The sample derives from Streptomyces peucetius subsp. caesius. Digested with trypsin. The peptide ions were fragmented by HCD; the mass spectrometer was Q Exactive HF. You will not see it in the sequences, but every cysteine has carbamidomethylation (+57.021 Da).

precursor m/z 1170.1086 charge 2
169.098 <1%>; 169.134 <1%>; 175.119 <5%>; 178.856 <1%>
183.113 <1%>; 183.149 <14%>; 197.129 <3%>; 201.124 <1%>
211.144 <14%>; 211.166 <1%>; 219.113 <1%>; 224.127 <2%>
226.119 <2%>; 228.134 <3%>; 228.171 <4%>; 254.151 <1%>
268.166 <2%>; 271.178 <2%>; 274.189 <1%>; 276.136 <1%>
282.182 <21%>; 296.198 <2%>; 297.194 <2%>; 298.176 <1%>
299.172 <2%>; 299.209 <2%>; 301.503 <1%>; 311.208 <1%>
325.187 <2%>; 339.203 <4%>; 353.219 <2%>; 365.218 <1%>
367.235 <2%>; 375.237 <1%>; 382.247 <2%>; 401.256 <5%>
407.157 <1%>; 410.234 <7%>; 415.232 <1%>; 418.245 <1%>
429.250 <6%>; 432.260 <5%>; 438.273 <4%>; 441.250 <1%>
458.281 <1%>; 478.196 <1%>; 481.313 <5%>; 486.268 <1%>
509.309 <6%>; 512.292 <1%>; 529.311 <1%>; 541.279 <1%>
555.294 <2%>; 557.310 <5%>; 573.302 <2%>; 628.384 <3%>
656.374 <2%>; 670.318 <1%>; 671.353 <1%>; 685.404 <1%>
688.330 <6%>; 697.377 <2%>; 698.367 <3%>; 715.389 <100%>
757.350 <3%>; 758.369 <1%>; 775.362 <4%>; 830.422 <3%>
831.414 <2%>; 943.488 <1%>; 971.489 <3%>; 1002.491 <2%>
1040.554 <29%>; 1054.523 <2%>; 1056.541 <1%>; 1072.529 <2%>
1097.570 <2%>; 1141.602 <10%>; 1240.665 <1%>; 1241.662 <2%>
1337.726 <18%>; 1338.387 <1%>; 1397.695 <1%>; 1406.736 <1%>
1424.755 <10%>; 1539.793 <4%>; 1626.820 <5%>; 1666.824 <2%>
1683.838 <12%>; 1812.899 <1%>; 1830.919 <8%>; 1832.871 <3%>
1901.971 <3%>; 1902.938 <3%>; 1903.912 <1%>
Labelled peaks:
ion	m/z
y1 +R	175.119
y2 +V	274.189
y3 +T	375.237
y4 +G	432.260
y6 +PW	715.389
y7 +D	830.422
y8 +L	943.488
y9 +P	1040.554
y10 +T	1141.602
y11 +V	1240.665
y12 +P	1337.726
y13 +S	1424.755
y14 +D	1539.793
y15 +S	1626.820
y16 +G	1683.838
y17 +F	1830.919
y18 +A	1901.971
y20(2+) +PL	1056.541
b3 +AGV	228.134
b4 +P	325.187
b5 +L	438.273
b6 +A	509.309
b7 +F	656.374
b11	1002.491
y4-17	415.232
y6-18	697.377
y6-17	698.367
y13-18	1406.736
y16-17	1666.824
y17-18	1812.899
y21-17(2+)	1097.570
a4	297.194
a6	481.313
a7	628.384
int(VP-28)	169.134
int(VT-18)	183.113
int(PL-28)	183.149
int(VP)	197.129
int(VT)	201.124
int(PL)	211.144
int(AF)	219.113
int(GVP)	254.151
int(AFG)	276.136
int(PLA)	282.182
int(PVT)	298.176
int(GVPL)	367.235
int(FGSD)	407.157
int(PLAF)	429.250
int(PWGTV)	541.279
int(PLAFGS)	573.302
y11 M+1	1241.662
Candidate: AGVPLAFGSDSPVTPLDPWGTVR
Assignment confidence: firm
Modifications: none; Chemical formula: C107H163N27O32; Calculated mass: 2338.1957 Da; Error: +2.9 ppm; Matched intensity: 78%; Cleavages seen: 19 of 22; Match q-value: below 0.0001; Organism: Streptomyces peucetius; Order not fixed by the main ion series: A1-V3, P18-W19